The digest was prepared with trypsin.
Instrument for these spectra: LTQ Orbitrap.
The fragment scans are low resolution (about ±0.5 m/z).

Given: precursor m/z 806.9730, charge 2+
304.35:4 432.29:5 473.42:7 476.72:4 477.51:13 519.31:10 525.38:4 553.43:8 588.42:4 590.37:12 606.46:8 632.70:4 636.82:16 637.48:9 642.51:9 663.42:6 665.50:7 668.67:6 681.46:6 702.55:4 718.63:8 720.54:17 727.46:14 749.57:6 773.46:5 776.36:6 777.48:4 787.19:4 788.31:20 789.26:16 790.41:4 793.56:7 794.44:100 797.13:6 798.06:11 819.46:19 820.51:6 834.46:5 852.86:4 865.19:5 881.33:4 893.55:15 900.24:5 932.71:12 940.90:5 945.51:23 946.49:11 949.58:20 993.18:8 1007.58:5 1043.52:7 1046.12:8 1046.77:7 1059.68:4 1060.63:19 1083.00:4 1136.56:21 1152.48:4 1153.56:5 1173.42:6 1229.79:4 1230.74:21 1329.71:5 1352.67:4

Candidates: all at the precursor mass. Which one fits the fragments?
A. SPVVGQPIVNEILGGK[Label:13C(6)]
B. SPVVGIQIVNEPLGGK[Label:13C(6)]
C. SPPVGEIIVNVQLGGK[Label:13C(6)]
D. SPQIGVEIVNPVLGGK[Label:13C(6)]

It's B: SPVVGIQIVNEPLGGK[Label:13C(6)]. For the b and y ions, the match counts are 5 for A, 16 for B, 4 for C and 1 for D.

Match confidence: 0.99
Matched peaks:
m/z 477.51: y5
m/z 606.46: y6
m/z 720.54: y7
m/z 819.46: y8
m/z 932.71: y9
m/z 1060.63: y10
m/z 1230.74: y12
m/z 665.50: y13++
m/z 553.43: b6
m/z 681.46: b7
m/z 794.44: b8
m/z 893.55: b9
m/z 1007.58: b10
m/z 1136.56: b11
m/z 588.42: y6-H2O
m/z 1043.52: y10-NH3
m/z 663.42: b7-H2O
m/z 776.36: b8-H2O
m/z 525.38: a6
m/z 798.06: parent-H2O++
m/z 820.51: y8 isotope